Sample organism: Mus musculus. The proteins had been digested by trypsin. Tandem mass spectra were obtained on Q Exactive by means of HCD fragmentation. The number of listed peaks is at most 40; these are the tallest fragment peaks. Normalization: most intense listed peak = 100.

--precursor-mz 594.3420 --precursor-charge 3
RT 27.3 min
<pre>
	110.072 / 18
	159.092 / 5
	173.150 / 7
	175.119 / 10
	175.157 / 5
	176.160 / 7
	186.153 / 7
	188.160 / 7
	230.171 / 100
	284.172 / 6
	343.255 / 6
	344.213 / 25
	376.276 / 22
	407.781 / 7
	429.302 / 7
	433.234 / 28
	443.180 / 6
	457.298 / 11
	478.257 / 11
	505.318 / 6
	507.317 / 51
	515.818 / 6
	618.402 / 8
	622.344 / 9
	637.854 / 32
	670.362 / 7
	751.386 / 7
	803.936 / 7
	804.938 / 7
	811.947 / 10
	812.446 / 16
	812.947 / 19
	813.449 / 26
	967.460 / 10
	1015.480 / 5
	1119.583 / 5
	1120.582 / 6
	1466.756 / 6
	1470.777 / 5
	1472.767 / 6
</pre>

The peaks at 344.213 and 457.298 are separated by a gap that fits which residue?
Gap: 113.085 | Match: leucine or isoleucine (L/I) | Residue mass: 113.084

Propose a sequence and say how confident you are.
(tmt)-NLK(tmt)SEEDMK(tmt)
ID confidence: near certain
Other possibilities: none found

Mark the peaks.
y1 (376.276), y2 (507.317), y3 (622.344), y4 (751.386), y6 (967.460), b1 (344.213), b2 (457.298), b3(2+) (407.781), b5(2+) (515.818), b7(2+) (637.854), a2 (429.302), tag ion (230.171)